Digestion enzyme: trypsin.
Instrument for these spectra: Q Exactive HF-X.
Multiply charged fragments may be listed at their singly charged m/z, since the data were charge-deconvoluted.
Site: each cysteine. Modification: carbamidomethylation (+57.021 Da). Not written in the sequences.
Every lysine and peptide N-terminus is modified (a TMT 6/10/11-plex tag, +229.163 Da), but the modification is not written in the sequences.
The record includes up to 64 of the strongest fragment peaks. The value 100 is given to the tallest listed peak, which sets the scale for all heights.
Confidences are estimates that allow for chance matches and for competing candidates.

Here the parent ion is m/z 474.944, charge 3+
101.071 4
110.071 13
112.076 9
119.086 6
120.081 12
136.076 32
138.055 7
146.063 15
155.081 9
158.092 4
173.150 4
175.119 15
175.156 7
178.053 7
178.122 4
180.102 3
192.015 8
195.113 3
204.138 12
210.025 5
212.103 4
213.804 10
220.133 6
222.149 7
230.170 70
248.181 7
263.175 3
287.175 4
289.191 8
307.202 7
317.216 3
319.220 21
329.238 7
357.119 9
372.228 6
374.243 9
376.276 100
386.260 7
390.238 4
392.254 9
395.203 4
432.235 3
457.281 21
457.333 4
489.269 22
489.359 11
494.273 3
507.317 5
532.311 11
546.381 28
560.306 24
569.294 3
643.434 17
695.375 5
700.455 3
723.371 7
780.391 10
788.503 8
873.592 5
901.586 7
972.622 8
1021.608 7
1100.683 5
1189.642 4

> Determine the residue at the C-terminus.
Lysine, symbol K.

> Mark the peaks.
376.276	y1 +K
489.359	y2 +L
546.381	y3 +G
643.434	y4 +P
700.455	y5 +G
329.238	b1 +V
489.269	b2 +C
560.306	b3 +A
723.371	b4 +Y
780.391	b5 +G
532.311	a3
695.375	a4
212.103	int GPG
136.076	immonium Y
230.170	cleaved tag

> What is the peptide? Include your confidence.
VCAYGPGLK
Estimated confidence: 0.99

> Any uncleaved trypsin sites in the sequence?
Zero missed sites.